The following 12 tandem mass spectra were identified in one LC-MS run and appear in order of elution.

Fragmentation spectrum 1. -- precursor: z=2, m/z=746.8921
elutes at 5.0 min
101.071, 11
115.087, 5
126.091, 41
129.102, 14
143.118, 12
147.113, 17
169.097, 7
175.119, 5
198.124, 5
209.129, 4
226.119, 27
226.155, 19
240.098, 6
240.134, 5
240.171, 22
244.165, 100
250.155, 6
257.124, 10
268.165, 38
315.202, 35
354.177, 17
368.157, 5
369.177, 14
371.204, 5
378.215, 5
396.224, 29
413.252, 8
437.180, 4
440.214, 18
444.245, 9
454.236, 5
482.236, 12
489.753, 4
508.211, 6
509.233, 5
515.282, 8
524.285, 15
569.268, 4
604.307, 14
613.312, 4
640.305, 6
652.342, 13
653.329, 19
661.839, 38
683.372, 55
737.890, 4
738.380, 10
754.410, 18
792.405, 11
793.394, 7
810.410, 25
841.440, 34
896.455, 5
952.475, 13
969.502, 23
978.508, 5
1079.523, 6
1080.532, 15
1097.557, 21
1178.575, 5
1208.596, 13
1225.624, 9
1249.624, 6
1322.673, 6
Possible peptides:
- K(+42.01)PQQQSAPAAEAPK, probability 0.99
Chemical formula: C64H105N19O22
Matched intensity: 93%
Observed mass: 1491.770 Da
Order not fixed by the main ion series: none
Interpreted peaks:
101.071  imm(Q)
126.091  imm(K(ac)-NH3)
129.102  y1-H2O
143.118  a1
147.113  y1
169.097  int(AP)
198.124  int(PQ-CO)
226.119  int(PQ)
226.155  y2-H2O
240.134  int(APA)
240.171  a2
244.165  y2
250.155  b2-H2O
257.124  int(QQ)
268.165  b2
315.202  y3
354.177  int(PQQ)
369.177  int(PAAE)
378.215  b3-H2O
396.224  b3
440.214  int(PAAEA)
444.245  y4
454.236  b8^2+
482.236  int(PQQQ)
489.753  b9^2+
515.282  y5
524.285  b4
569.268  int(PQQQS)
604.307  y12-H2O^2+
613.312  y12^2+
640.305  int(PQQQSA)
652.342  b5
653.329  y13-NH3^2+
661.839  y13^2+
683.372  y7
737.890  precursor-H2O^2+
738.380  precursor-NH3^2+
754.410  y8
792.405  b7-H2O
810.410  b7
841.440  y9
952.475  y10-NH3
969.502  y10
978.508  b9
1080.532  y11-NH3
1097.557  y11
1178.575  b11
1208.596  y12-NH3
1225.624  y12
1249.624  b12
1322.673  y13

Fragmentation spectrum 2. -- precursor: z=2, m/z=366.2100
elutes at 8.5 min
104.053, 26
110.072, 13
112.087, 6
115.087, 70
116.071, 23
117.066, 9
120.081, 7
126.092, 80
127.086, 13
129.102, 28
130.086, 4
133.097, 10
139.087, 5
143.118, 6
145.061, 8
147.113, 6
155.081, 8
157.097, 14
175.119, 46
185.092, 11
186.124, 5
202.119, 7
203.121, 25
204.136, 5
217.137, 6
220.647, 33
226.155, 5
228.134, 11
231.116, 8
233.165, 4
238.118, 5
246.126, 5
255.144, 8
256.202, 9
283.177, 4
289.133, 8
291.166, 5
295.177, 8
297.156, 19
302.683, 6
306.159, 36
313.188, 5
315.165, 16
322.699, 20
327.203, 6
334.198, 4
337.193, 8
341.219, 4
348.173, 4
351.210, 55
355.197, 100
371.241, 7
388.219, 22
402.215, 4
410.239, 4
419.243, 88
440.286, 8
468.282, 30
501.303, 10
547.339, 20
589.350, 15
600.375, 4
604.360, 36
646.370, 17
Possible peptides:
- MVLPSGK, probability 0.90
Chemical formula: C32H58N8O9S
Matched intensity: 13%
Observed mass: 730.405 Da
Order not fixed by the main ion series: none
Interpreted peaks:
104.053  imm(M)
129.102  y1-H2O
130.086  y1-NH3
147.113  y1
186.124  y2-H2O
203.121  a2
204.136  y2
231.116  b2
291.166  y3
388.219  y4
501.303  y5
600.375  y6

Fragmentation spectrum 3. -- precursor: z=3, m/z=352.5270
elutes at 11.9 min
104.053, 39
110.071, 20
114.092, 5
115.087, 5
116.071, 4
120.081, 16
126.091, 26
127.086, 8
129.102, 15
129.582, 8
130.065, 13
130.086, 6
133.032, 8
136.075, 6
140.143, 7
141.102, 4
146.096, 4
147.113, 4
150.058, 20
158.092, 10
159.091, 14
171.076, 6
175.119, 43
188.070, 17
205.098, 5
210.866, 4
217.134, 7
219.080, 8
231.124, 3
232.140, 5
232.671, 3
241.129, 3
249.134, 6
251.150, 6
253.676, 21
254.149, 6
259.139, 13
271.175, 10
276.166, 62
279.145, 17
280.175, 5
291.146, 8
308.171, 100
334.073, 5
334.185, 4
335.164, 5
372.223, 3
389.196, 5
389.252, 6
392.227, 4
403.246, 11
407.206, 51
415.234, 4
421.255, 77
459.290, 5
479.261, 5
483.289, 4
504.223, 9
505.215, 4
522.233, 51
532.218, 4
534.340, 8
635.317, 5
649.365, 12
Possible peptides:
- K(+42.01)HLLDMTR, probability 0.99
Chemical formula: C45H78N14O13S
Matched intensity: 65%
Observed mass: 1054.559 Da
Order not fixed by the main ion series: K1-H2
Interpreted peaks:
104.053  imm(M)
110.071  imm(H)
126.091  imm(K(ac)-NH3)
129.582  y2-H2O^2+
158.092  y1-NH3
175.119  y1
251.150  int(HL)
259.139  y2-NH3
276.166  y2
280.175  a2
291.146  b2-NH3
308.171  b2
389.196  y3-H2O
403.246  b3-H2O
407.206  y3
421.255  b3
479.261  int(HLLD)
504.223  y4-H2O
522.233  y4
534.340  b4
635.317  y5
649.365  b5

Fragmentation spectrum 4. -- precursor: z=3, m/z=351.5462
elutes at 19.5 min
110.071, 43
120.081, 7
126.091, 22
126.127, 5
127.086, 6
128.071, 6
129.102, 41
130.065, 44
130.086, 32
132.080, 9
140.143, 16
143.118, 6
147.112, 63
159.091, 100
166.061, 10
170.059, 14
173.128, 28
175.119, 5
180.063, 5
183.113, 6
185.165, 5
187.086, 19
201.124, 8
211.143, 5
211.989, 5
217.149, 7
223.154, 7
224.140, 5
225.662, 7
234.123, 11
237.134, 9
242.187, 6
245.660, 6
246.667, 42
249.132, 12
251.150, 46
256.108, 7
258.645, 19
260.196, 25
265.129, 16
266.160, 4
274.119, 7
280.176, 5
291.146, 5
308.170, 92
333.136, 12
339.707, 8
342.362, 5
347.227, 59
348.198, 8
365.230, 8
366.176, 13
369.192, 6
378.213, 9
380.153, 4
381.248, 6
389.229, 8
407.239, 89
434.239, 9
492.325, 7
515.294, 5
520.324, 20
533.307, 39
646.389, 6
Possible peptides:
- K(+42.01)HVIWSLK, probability 0.99
Chemical formula: C51H81N13O11
Matched intensity: 65%
Observed mass: 1051.617 Da
Order not fixed by the main ion series: K1-H2
Interpreted peaks:
110.071  imm(H)
126.091  imm(K(ac)-NH3)
129.102  y1-H2O
130.086  y1-NH3
143.118  a1
147.112  y1
159.091  imm(W)
173.128  int(SL-CO)
183.113  int(SL-H2O)
201.124  int(SL)
237.134  int(HV)
242.187  y2-H2O
256.108  int(WS-H2O)
258.645  y4-NH3^2+
260.196  y2
274.119  int(WS)
280.176  a2
291.146  b2-NH3
308.170  b2
347.227  y3
389.229  b3-H2O
407.239  b3
492.325  a4
515.294  y4-H2O
520.324  b4
533.307  y4
646.389  y5

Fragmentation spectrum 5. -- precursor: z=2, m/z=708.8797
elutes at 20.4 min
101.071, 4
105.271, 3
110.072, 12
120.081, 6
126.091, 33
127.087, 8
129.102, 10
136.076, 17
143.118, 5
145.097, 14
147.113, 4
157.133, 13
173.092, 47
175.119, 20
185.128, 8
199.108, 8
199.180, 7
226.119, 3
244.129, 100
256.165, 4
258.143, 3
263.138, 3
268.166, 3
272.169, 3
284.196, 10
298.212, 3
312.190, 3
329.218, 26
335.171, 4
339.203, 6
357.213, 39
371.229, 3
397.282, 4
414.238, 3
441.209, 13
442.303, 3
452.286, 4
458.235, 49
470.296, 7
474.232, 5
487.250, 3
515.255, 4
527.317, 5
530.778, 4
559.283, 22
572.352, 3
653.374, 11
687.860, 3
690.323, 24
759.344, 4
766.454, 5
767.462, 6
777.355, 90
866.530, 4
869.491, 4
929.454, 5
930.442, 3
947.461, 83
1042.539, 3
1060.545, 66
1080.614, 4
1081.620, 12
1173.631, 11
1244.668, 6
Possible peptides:
- TAAIIK(+42.01)SMTPGER, probability 0.99
Chemical formula: C60H105N17O20S
Matched intensity: 84%
Observed mass: 1415.745 Da
Order not fixed by the main ion series: T1-A2, P10-E12
Interpreted peaks:
126.091  imm(K(ac)-NH3)
143.118  imm(K(ac))
145.097  a2
157.133  int(AI-CO)
173.092  b2
175.119  y1
185.128  int(AI)
199.108  int(TP)
226.119  b3-H2O
244.129  b3
256.165  int(AAI)
258.143  int(K(+42.01)S)
284.196  int(IK(+42.01))
298.212  int(AII)
312.190  b6-NH3^2+
329.218  a4
339.203  b4-H2O
357.213  b4
371.229  int(IK(+42.01)S)
397.282  int(IIK(+42.01))
441.209  y4-NH3
442.303  a5
452.286  b5-H2O
458.235  y4
470.296  b5
474.232  y8^2+
530.778  y9^2+
559.283  y5
690.323  y6
759.344  y7-H2O
777.355  y7
929.454  y8-H2O
930.442  y8-NH3
947.461  y8
1042.539  y9-H2O
1060.545  y9
1173.631  y10
1244.668  y11

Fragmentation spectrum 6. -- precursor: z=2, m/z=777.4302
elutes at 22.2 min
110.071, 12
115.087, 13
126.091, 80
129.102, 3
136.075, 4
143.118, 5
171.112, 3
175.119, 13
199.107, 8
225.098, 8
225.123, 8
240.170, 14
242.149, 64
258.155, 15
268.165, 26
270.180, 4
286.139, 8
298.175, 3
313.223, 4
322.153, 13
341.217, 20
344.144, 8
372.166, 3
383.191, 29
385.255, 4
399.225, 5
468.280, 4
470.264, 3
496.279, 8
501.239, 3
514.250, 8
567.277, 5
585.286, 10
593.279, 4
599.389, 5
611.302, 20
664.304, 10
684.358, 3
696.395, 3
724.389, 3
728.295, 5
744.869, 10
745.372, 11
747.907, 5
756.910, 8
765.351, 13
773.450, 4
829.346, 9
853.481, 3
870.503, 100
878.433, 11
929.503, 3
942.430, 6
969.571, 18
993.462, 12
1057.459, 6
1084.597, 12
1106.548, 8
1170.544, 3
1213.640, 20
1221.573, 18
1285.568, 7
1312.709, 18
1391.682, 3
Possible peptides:
- AK(+42.01)VEDVPSSPTLIR, probability 0.99
Chemical formula: C68H116N18O23
Matched intensity: 54%
Observed mass: 1552.846 Da
Order not fixed by the main ion series: A1-K2, P10-I13
Interpreted peaks:
126.091  imm(K(ac)-NH3)
143.118  imm(K(ac))
175.119  y1
225.123  b2-NH3
242.149  b2
286.139  int(SPT)
313.223  a3
341.217  b3
344.144  int(VED)
399.225  int(K(+42.01)VE)
470.264  b4
514.250  int(K(+42.01)VED)
567.277  b5-H2O
585.286  b5
599.389  y5
684.358  b6
773.450  y7
853.481  y8-NH3
870.503  y8
969.571  y9
1084.597  y10
1213.640  y11
1312.709  y12

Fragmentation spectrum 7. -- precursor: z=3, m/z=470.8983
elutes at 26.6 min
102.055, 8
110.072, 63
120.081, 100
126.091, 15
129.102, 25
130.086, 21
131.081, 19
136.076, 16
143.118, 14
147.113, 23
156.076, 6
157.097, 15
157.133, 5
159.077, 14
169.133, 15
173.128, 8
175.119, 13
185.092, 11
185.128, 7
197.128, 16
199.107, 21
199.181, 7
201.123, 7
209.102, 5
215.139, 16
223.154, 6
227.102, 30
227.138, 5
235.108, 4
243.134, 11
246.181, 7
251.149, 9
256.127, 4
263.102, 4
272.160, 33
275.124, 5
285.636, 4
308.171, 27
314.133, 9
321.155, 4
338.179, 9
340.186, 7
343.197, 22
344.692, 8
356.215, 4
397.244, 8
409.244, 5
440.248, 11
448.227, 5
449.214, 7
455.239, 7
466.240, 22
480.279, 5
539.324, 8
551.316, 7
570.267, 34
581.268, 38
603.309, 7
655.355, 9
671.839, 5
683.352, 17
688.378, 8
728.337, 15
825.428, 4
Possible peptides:
- K(+42.01)HFDIFDQYR, probability 0.99
Chemical formula: C66H91N17O18
Matched intensity: 47%
Observed mass: 1409.673 Da
Order not fixed by the main ion series: K1-H2
Interpreted peaks:
110.072  imm(H)
120.081  imm(F)
126.091  imm(K(ac)-NH3)
136.076  imm(Y)
143.118  a1
175.119  y1
235.108  int(FD-CO)
263.102  int(FD)
285.636  b4^2+
308.171  b2
321.155  y2-NH3
338.179  y2
448.227  y3-H2O
449.214  y3-NH3
455.239  b3
466.240  y3
570.267  b4
581.268  y4
655.355  a5
683.352  b5
728.337  y5

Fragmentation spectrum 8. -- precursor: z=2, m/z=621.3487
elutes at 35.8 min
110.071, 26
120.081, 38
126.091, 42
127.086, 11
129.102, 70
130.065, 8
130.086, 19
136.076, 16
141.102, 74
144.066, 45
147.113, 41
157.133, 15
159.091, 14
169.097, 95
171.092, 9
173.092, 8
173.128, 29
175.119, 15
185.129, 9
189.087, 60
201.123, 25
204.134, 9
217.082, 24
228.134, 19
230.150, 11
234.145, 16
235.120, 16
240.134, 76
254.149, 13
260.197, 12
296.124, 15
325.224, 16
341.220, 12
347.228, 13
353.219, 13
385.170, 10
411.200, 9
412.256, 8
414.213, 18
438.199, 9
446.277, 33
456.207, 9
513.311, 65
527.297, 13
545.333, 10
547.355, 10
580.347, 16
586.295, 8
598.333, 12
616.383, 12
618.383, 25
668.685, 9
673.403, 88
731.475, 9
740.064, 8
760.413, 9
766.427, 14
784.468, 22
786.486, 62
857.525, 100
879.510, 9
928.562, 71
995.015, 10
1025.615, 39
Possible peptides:
- DTPAALGK(+42.01)WLK, probability 0.99
Chemical formula: C58H92N14O16
Matched intensity: 70%
Observed mass: 1240.683 Da
Order not fixed by the main ion series: D1-T2
Interpreted peaks:
126.091  imm(K(ac)-NH3)
129.102  y1-H2O
130.086  y1-NH3
141.102  int(PA-CO)
147.113  y1
157.133  int(AL-CO)
159.091  imm(W)
169.097  int(PA)
185.129  int(AL)
189.087  a2
217.082  b2
228.134  int(GK(+42.01))
240.134  int(PAA)
260.197  y2
296.124  b3-H2O
341.220  int(LGK(+42.01))
353.219  int(PAAL)
385.170  b4
412.256  int(ALGK(+42.01))
414.213  int(GK(+42.01)W)
438.199  b5-H2O
446.277  y3
456.207  b5
513.311  y9^2+
527.297  int(LGK(+42.01)W)
580.347  int(PAALGK(+42.01))
616.383  y4
673.403  y5
786.486  y6
857.525  y7
928.562  y8
1025.615  y9

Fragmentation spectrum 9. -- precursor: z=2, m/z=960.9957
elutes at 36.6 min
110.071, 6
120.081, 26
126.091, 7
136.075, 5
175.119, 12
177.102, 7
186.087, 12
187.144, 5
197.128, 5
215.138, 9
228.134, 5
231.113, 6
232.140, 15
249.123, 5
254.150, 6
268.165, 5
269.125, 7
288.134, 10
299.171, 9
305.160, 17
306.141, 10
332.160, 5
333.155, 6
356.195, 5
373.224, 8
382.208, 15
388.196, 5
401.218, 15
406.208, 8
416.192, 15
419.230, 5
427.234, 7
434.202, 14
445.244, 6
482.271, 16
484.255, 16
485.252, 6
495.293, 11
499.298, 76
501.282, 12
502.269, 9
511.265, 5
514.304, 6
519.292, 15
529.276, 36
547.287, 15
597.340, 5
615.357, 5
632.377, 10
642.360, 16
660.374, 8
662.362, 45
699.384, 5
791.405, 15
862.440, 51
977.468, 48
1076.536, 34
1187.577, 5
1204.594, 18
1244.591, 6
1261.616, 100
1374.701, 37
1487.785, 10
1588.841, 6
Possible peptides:
- GAGFTLLGQVDAEYPK(+42.01)GR, probability 0.99
Chemical formula: C86H133N23O27
Matched intensity: 80%
Observed mass: 1919.977 Da
Order not fixed by the main ion series: G1-G3, P15-K16
Interpreted peaks:
120.081  imm(F)
126.091  imm(K(ac)-NH3)
136.075  imm(Y)
175.119  y1
186.087  b3
187.144  int(TL-CO)
197.128  int(TL-H2O)
215.138  int(TL)
228.134  int(QV)
231.113  int(FT-H2O)
232.140  y2
249.123  int(FT)
268.165  int(PK(+42.01))
299.171  int(LGQ)
305.160  a4
333.155  b4
406.208  a5
416.192  b5-H2O
419.230  int(GFTL)
434.202  b5
482.271  y4-NH3
499.298  y4
519.292  a6
529.276  b6-H2O
547.287  b6
632.377  a7
642.360  b7-H2O
660.374  b7
662.362  y5
699.384  b8-H2O
791.405  y6
862.440  y7
977.468  y8
1076.536  y9
1187.577  y10-NH3
1204.594  y10
1244.591  y11-NH3
1261.616  y11
1374.701  y12
1487.785  y13
1588.841  y14

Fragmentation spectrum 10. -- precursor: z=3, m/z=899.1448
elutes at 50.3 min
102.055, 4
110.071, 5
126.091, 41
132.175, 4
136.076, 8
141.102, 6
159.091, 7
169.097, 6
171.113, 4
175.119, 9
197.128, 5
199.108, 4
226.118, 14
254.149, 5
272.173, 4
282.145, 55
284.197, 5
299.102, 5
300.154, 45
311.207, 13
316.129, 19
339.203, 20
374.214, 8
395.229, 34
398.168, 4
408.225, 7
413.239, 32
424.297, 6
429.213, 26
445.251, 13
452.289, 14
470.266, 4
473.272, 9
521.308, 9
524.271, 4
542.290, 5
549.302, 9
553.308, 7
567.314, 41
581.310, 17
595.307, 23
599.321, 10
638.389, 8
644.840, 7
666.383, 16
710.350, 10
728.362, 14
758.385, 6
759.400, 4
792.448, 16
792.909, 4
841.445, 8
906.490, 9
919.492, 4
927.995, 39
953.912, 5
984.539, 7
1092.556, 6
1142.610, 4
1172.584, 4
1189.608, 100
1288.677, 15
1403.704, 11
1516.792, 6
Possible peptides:
- EK(+42.01)LWEIPAGLLDVPGENPLHAAQR, probability 0.99
Chemical formula: C122H191N33O36
Matched intensity: 83%
Observed mass: 2694.413 Da
Order not fixed by the main ion series: E1-K2, P7-L10, G15-E16, P18-H20, A22-Q23
Interpreted peaks:
102.055  a1
110.071  imm(H)
126.091  imm(K(ac)-NH3)
141.102  int(PA-CO)
159.091  imm(W)
169.097  int(PA)
171.113  int(GL)
175.119  y1
197.128  int(VP)
226.118  int(PAG)
254.149  int(VPG)
282.145  b2-H2O
284.197  int(K(+42.01)L)
300.154  b2
316.129  int(WE)
339.203  int(IPAG)
374.214  y3
395.229  b3-H2O
398.168  int(PGEN)
413.239  b3
429.213  int(LWE)
445.251  y4
452.289  int(PAGLL)
567.314  int(PAGLLD)
581.310  b4-H2O
595.307  y11^2+
599.321  b4
644.840  y12^2+
710.350  b5-H2O
728.362  b5
792.448  y7
841.445  b6
906.490  y8
927.995  y18^2+
984.539  y19^2+
1092.556  y10
1172.584  y11-NH3
1189.608  y11
1288.677  y12
1403.704  y13
1516.792  y14

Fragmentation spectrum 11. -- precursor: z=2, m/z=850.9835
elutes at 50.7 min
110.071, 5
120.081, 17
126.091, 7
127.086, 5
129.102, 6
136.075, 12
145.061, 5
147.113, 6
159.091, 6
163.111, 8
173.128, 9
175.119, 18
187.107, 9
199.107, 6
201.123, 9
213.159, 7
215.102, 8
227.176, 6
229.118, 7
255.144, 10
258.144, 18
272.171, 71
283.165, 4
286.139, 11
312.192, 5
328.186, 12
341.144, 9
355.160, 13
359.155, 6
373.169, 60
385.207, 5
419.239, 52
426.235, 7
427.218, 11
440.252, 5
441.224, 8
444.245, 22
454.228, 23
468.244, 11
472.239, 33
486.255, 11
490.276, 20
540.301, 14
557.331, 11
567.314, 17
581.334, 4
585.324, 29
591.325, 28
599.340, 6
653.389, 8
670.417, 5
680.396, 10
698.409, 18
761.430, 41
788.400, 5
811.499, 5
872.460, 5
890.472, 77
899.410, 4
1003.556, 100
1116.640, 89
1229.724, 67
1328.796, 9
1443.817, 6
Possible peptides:
- SGLDVLLLEK(+42.01)TAFPR, probability 0.99
Chemical formula: C78H129N19O23
Matched intensity: 84%
Observed mass: 1699.952 Da
Order not fixed by the main ion series: S1-G2
Interpreted peaks:
120.081  imm(F)
126.091  imm(K(ac)-NH3)
145.061  b2
175.119  y1
187.107  int(DV-CO)
201.123  int(LD-CO)
213.159  int(VL)
215.102  int(DV)
227.176  int(LL)
229.118  int(LD)
255.144  y2-NH3
258.144  b3
272.171  y2
286.139  int(GLD)
328.186  int(LDV)
355.160  b4-H2O
373.169  b4
385.207  int(GLDV)
419.239  y3
444.245  a5
454.228  b5-H2O
472.239  b5
490.276  y4
557.331  a6
567.314  b6-H2O
585.324  b6
591.325  y5
670.417  a7
680.396  b7-H2O
698.409  b7
761.430  y6
811.499  b8
872.460  y7-H2O
890.472  y7
1003.556  y8
1116.640  y9
1229.724  y10
1328.796  y11
1443.817  y12

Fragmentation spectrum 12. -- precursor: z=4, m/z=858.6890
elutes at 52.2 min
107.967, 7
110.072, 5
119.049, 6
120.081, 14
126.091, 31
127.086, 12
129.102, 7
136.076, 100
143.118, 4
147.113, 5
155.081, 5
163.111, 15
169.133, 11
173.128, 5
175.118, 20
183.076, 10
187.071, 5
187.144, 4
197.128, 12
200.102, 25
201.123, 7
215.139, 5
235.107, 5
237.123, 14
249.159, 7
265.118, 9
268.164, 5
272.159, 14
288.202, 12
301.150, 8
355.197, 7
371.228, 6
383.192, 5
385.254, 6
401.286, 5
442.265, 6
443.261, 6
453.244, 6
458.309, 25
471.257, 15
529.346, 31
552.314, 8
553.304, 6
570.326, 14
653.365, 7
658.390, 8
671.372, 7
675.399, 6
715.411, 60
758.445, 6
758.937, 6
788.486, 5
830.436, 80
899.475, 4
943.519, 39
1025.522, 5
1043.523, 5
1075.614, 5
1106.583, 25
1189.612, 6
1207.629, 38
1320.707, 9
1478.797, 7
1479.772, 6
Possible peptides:
- AQTGLVTLDSGYGNTAAYK(+42.01)SAITYLDGEAGILR, probability 0.99
Chemical formula: C151H239N39O52
Matched intensity: 82%
Observed mass: 3430.727 Da
Order not fixed by the main ion series: A1-Q2, L8-D9, S10-K19, S20-A21
Interpreted peaks:
126.091  imm(K(ac)-NH3)
136.076  imm(Y)
143.118  imm(K(ac))
173.128  int(VT-CO)
175.118  y1
183.076  b2-NH3
187.071  int(GE)
187.144  int(TL-CO)
197.128  int(TL-H2O)
200.102  b2
201.123  int(VT)
215.139  int(TL)
235.107  int(AY)
237.123  int(TY-CO)
265.118  int(TY)
272.159  int(TGL)
288.202  y2
301.150  b3
371.228  int(TGLV)
401.286  y3
442.265  int(K(+42.01)SAI)
443.261  a5
453.244  b5-H2O
458.309  y4
471.257  b5
529.346  y5
552.314  b6-H2O
553.304  b6-NH3
570.326  b6
653.365  b7-H2O
658.390  y6
671.372  b7
715.411  y7
830.436  y8
899.475  b9
943.519  y9
1025.522  y29^3+
1106.583  y10
1189.612  y11-H2O
1207.629  y11
1320.707  y12
1478.797  y14

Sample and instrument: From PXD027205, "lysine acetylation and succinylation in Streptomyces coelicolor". The biological source of the sample is Streptomyces coelicolor. Mycelium from TSB with 50 mM glucose was lysed in urea buffer with deacetylase inhibitors, TCA-precipitated and trypsin-digested. Acetyl- or succinyl-lysine peptides were enriched with antibody beads and run by nanoLC-MS/MS, data-dependent top 20, on a Q Exactive Orbitrap. Proteins were subjected to digestion with trypsin. Mass spectrometer: Q Exactive HF-X. Fragmentation method: HCD.